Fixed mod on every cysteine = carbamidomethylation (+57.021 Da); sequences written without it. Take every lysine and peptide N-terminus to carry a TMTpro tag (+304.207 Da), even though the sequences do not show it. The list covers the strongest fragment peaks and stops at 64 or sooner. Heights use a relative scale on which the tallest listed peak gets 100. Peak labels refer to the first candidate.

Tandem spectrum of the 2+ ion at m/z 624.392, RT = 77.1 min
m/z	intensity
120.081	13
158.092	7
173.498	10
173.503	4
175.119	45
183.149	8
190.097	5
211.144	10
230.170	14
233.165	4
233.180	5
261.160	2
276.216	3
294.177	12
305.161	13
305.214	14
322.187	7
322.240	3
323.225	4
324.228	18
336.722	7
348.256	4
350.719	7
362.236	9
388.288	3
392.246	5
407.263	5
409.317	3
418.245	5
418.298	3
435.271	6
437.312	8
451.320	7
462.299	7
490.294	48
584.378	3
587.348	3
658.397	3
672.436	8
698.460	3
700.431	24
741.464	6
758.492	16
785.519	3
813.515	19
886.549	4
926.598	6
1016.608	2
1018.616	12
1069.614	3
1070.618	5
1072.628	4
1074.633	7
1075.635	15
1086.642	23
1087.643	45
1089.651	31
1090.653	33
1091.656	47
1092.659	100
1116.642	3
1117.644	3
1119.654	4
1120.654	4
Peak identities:
ion	m/z
y1	175.119
y2	322.187
y3	435.271
y6	758.492
y7	886.549
b1	362.236
b2	490.294
b3	587.348
b4	700.431
b5	813.515
b6	926.598
y1-NH3	158.092
y2-NH3	305.161
y3-NH3	418.245
y6-NH3	741.464
a2	462.299
a4	672.436
a5	785.519
int(PLL)	324.228
int(PLLL)	437.312
int(PLLLF)	584.378
imm. F	120.081
cleaved tag	305.214
Best match: GQPLLLFR [0.99]
PTMs: only the fixed ones
Calculated monoisotopic mass: 1246.7722 Da
Protein: D-3-phosphoglycerate dehydrogenase (Phgdh, O08651)
Precursor neutral mass: 1246.769 Da
Order not shown by the fragments: none

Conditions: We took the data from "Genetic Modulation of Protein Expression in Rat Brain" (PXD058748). Organism: Rattus norvegicus. Recorded for this sample: material: whole brain. The enzyme used for digestion was trypsin. Measured on Orbitrap Fusion (HCD).